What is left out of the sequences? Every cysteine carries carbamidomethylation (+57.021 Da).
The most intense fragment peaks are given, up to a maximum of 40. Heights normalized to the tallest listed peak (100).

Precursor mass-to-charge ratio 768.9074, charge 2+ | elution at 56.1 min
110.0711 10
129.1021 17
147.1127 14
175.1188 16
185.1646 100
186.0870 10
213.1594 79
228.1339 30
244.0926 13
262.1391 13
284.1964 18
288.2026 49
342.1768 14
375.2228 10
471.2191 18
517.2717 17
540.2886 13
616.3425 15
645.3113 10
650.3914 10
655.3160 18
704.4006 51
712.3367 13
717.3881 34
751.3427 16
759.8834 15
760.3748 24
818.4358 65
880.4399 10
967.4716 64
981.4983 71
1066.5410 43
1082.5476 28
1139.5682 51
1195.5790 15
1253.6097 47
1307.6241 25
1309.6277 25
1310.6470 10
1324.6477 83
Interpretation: IVANGTYTTVNDIR
ID confidence: confident, 99%
Modifications: none | Formula: C66H109N19O23 | Error: +3.8 ppm | Neutral mass: 1535.800 Da | Residues the ladder does not order: I1-V2, N11-D12
Fragment annotation:
110.0711 10 unknown
129.1021 17 unknown
147.1127 14 unknown
175.1188 16 y1
185.1646 100 a2
186.0870 10 internal AN
213.1594 79 b2
228.1339 30 unknown
244.0926 13 unknown
262.1391 13 unknown
284.1964 18 b3
288.2026 49 y2
342.1768 14 unknown
375.2228 10 unknown
471.2191 18 unknown
517.2717 17 y4
540.2886 13 unknown
616.3425 15 y5
645.3113 10 unknown
650.3914 10 unknown
655.3160 18 unknown
704.4006 51 unknown
712.3367 13 unknown
717.3881 34 y6
751.3427 16 unknown
759.8834 15 unknown
760.3748 24 unknown
818.4358 65 y7
880.4399 10 unknown
967.4716 64 unknown
981.4983 71 y8
1066.5410 43 unknown
1082.5476 28 y9
1139.5682 51 y10
1195.5790 15 unknown
1253.6097 47 y11
1307.6241 25 y12-NH3
1309.6277 25 unknown
1310.6470 10 unknown
1324.6477 83 y12
Apparently also in the isolation window: LNNEVSDDFKLDK (2+, m/z 768.88): y1 147.1127, b2 228.1339, y2 262.1391, b3 342.1768, y3 375.2228, b4 471.2191, y7 880.4399, y8 967.4716, y9 1066.5410, y10 1195.5790, y11 1309.6277

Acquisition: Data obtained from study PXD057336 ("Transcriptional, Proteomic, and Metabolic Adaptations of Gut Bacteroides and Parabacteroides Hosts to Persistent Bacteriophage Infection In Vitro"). The protease used was trypsin. Fragmentation by HCD; spectra measured on Orbitrap Exploris 480.